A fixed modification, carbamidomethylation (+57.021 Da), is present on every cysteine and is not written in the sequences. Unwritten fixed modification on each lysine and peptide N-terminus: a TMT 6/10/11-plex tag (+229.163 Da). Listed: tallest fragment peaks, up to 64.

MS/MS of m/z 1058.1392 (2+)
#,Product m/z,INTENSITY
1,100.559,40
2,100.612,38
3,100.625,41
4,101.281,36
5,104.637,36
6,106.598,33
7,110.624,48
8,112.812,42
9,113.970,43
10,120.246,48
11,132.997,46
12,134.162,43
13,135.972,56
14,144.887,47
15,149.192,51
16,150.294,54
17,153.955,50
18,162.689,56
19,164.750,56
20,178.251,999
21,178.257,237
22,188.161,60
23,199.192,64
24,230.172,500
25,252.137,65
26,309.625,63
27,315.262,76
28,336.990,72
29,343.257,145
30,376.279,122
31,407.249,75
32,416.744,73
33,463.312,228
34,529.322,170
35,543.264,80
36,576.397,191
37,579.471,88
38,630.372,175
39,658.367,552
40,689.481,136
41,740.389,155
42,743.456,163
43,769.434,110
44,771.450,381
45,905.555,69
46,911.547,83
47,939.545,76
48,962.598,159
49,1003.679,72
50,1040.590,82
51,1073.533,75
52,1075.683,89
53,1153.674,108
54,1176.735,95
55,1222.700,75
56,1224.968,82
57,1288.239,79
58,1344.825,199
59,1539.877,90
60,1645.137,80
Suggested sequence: IGEELPATLCLIISK
Conf.: firm
Bonds covered: 11 of 14 | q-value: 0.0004 | Source protein: Glucose-6-phosphate isomerase (pgi, B8G1G1) | Species: Desulfitobacterium hafniense | Precursor neutral mass: 2114.264 Da | Order taken from the database: G2-E3, P6-A7, C10-L11
Assigned peaks: 230.172 tag ion; 315.262 a1; 343.257 b1; 376.279 y1; 463.312 y2; 529.322 b3; 543.264 internal PATLC; 576.397 y3; 630.372 a4; 658.367 b4; 689.481 y4; 743.456 a5; 771.450 b5; 911.547 a7; 939.545 b7; 962.598 y6; 1040.590 b8; 1075.683 y7; 1153.674 b9; 1176.735 y8; 1344.825 y10; 1539.877 b12

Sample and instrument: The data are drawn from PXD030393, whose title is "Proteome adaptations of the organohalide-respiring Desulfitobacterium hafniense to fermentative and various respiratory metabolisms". Species of origin: Desulfitobacterium hafniense DCB-2. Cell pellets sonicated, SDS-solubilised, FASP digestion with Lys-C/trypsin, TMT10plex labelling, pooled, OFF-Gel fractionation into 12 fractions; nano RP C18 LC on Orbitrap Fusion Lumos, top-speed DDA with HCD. Sample details: strain: DCB-2; material: cells; extract: OFF-Gel peptide fraction; fraction: 02. enzyme=trypsin. Peptides were fragmented with HCD and the spectra were recorded on Orbitrap Fusion Lumos.